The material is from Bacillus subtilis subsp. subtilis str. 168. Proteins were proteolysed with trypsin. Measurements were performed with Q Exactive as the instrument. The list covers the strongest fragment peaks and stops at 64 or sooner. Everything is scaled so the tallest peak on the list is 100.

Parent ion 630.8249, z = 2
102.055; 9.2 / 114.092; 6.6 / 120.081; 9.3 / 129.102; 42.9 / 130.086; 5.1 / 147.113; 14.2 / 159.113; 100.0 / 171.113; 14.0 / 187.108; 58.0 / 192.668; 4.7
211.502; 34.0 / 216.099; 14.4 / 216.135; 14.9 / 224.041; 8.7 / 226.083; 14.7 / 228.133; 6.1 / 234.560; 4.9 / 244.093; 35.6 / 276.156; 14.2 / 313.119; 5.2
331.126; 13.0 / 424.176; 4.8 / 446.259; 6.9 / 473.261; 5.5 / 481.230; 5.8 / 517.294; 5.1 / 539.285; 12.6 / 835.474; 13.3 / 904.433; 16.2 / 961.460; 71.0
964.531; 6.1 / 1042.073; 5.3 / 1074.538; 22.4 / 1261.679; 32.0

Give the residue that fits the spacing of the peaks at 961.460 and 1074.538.
The spacing of 113.078 matches leucine or isoleucine (L/I), whose residue mass is 113.084.

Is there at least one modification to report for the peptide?
No, nothing to report.

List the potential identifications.
SVIGGGDSAAAVEK (confidence 0.99)

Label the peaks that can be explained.
* 147.113 = y1+
* 276.156 = y2+
* 446.259 = y4+
* 517.294 = y5+
* 904.433 = y10+
* 961.460 = y11+
* 481.230 = y11++
* 1074.538 = y12+
* 187.108 = b2+
* 129.102 = y1-H2O+
* 130.086 = y1-NH3+
* 159.113 = a2+
* 171.113 = IG internal
* 228.133 = IGG internal
* 331.126 = GDSA internal
* 102.055 = E immonium